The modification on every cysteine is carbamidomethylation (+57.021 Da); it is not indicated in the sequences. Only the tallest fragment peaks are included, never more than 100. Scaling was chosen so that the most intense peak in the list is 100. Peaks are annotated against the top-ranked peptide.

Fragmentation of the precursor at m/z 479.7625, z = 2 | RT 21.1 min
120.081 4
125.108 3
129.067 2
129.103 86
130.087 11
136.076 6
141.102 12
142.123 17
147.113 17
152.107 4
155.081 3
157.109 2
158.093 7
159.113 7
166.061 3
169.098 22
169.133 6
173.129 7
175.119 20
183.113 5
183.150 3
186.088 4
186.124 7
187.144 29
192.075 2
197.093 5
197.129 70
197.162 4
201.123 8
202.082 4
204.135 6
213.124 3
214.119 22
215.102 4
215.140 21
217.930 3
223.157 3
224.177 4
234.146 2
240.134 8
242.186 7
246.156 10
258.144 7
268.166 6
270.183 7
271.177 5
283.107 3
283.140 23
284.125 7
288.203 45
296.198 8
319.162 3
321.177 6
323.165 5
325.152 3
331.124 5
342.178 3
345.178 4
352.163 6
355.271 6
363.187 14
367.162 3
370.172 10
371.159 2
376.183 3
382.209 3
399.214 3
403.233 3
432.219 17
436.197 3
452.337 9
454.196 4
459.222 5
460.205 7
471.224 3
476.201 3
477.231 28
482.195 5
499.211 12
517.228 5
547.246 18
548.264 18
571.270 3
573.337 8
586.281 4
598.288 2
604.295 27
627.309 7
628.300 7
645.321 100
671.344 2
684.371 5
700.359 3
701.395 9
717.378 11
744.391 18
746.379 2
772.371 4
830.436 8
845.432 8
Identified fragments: {"129.103": "y1-H2O", "130.087": "y1-NH3", "147.113": "y1", "187.144": "a2", "197.129": "b2-H2O", "215.140": "b2", "258.144": "y2-H2O", "268.166": "internal VPA", "283.140": "internal PAN", "296.198": "b3-H2O", "323.165": "y6^2+", "331.124": "internal NSE", "345.178": "y3-H2O", "363.187": "y3", "370.172": "internal PANS", "382.209": "internal VPAN", "459.222": "y4-H2O", "460.205": "y4-NH3", "477.231": "y4", "548.264": "y5", "627.309": "y6-H2O", "628.300": "y6-NH3", "645.321": "y6", "744.391": "y7", "845.432": "y8"}
Candidate sequences: {"ITVPANSEK": 0.99}
Modified residues: none
Precursor error: -2.8 ppm
Backbone bonds with an ion: 7 of 8
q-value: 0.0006
From protein: Leucine--tRNA ligase (leuS, B4EV14)
Measured neutral mass: 957.510 Da
Residues the ladder does not order: S7-E8
Probable co-eluting peptide: KEQGIDLR [z=2] - y1 175.119, y2 288.203, y3 403.233, y5 573.337, y6 701.395, y7 830.436

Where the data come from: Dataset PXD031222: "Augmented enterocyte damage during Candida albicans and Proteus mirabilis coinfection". Species listed for the study: Candida albicans and Proteus mirabilis HI4320. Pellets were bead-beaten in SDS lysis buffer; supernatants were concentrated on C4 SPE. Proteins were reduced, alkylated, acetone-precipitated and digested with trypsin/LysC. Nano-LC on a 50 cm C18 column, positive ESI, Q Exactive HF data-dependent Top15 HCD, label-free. Sample details: strain: HI4320; medium: KBM cell culture medium; treatment: none (unconditioned medium); time: 5 h. Proteins were subjected to digestion with trypsin. Instrument | Q Exactive HF.